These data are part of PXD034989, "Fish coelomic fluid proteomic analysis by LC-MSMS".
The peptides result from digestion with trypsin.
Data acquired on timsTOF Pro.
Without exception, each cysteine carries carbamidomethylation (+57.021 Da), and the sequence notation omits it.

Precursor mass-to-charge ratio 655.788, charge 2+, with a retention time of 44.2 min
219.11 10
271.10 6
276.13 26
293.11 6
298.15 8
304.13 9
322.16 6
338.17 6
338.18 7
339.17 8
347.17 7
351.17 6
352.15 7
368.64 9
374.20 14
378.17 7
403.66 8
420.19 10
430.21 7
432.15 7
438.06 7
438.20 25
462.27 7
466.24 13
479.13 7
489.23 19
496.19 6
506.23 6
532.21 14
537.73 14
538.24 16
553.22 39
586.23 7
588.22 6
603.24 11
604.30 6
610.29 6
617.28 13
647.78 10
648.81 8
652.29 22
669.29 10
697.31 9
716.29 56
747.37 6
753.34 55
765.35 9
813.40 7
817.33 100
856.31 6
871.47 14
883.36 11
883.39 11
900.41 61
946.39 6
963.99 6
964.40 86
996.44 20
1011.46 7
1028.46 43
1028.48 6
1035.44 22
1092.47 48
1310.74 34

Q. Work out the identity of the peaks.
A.
* 219.11 = b_2
* 276.13 = b_3
* 347.17 = b_4
* 351.17 = y_3
* 420.19 = y_4-H2O
* 438.20 = y_4
* 489.23 = y_5-CH4SO
* 537.73 = y_10-H2O(2+)
* 553.22 = y_5
* 652.29 = y_6-CH4SO
* 716.29 = y_6
* 753.34 = y_7-CH4SO
* 817.33 = y_7
* 900.41 = y_8-CH4SO
* 946.39 = y_8-H2O
* 964.40 = y_8
* 1028.46 = y_10-CH4SO
* 1035.44 = y_9
* 1092.47 = y_10

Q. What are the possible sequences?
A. AFGAFTYDSM[Oxidation]GK
Chance of being right: 0.99

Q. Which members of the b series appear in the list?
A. b2, b3 and b4.

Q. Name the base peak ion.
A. At m/z 817.33 the ion is y_7, which denotes the last 7 residues (TYDSMGK), charge 1+.

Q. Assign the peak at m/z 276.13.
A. At m/z 276.13 the ion is b_3, which denotes the first 3 residues (AFG), charge 1+.